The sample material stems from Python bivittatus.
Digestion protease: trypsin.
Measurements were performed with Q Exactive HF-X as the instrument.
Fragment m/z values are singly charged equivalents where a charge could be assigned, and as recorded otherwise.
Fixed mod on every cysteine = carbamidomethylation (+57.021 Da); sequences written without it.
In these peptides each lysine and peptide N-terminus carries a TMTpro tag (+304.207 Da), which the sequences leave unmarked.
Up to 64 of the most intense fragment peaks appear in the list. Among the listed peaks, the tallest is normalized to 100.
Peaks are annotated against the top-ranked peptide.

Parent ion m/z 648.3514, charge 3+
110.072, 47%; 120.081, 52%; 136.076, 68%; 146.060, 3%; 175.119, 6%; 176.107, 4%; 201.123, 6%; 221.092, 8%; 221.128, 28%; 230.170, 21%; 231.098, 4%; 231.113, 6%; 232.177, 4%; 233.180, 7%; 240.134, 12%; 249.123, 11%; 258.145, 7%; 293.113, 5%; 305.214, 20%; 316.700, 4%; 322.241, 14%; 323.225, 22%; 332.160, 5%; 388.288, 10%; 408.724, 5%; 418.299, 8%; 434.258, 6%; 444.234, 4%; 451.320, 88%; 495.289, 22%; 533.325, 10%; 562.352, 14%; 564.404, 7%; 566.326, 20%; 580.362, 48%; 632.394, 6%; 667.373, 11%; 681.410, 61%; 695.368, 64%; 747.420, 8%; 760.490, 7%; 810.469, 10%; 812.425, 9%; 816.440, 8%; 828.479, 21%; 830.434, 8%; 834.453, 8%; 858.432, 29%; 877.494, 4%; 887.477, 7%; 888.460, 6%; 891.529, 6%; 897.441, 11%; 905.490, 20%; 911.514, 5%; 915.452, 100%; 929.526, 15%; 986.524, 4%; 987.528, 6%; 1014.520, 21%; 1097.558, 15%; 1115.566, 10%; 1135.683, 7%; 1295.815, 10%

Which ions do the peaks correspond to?
451.32 y1 +K, 580.36 y2 +E, 681.41 y3 +T, 828.48 y4 +F, 929.53 y5 +T, 495.29 b1 +W(kyn), 566.33 b2 +A, 695.37 b3 +E, 858.43 b4 +Y, 915.45 b5 +G, 1014.52 b6 +V, 1115.57 b7 +T, 562.35 y2-H2O, 810.47 y4-H2O, 911.51 y5-H2O, 897.44 b5-H2O, 1097.56 b7-H2O, 667.37 a3, 830.43 a4, 986.52 a6, 201.12 int(VT), 221.09 int(YG), 221.13 int(TF-CO), 231.10 int(TE), 231.11 int(TF-H2O), 240.13 int(GVT-H2O), 249.12 int(TF), 258.15 int(GVT), 293.11 int(EY), 120.08 imm. F, 136.08 imm. Y, 305.21 tag ion

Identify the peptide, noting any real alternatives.
W(kyn)AEYGVTFTEK
Confidence in the match: 90%

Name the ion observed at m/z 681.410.
m/z 681.410 is due to y3, that is, the last 3 residues (TEK), charge 1+.